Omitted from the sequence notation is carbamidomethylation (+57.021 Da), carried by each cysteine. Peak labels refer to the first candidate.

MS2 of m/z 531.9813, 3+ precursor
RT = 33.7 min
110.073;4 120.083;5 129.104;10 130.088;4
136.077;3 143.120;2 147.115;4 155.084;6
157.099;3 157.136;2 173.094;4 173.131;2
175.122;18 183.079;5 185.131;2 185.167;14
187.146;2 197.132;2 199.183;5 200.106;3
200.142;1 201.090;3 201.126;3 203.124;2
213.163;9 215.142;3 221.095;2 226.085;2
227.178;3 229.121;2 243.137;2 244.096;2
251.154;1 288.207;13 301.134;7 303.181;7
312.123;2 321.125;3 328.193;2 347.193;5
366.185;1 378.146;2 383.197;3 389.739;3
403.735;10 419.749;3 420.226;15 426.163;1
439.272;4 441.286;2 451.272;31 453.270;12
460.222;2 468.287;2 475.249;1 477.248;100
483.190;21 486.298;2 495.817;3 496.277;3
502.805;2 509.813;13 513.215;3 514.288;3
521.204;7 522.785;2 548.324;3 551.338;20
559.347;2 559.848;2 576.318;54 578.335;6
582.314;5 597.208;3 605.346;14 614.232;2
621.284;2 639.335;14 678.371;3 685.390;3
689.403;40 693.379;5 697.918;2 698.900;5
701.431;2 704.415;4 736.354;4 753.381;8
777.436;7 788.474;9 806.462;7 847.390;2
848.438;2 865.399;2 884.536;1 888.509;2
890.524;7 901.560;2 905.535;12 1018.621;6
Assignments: 175.12 [y1], 420.23 [y4], 477.25 [y5], 576.32 [y6], 689.40 [y7], 788.47 [y8], 901.56 [y9], 697.92 [y13^2], 200.14 [b2], 460.22 [y5-17], 884.54 [y9-17], 701.43 [b14-18^2], 129.10 [int. VG-28], 157.10 [int. VG], 185.17 [int. IV-28], 201.13 [int. DI-28], 213.16 [int. IV], 229.12 [int. DI], 251.15 [int. IH], 328.19 [int. DIV], 366.19 [int. IHD], 110.07 [imm H]
First choice: KAKIHDIVLVGGSTR (prob. 99%)
Molecular formula: C70H124N22O20
Mass error: -8.9 ppm
Protein match: Heat shock 70 kDa protein 1-like (HSPA1L, P34931)
Residues: 330-344
Measured neutral mass: 1592.922 Da

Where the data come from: Species sampled: Homo sapiens. Fragmentation used: HCD.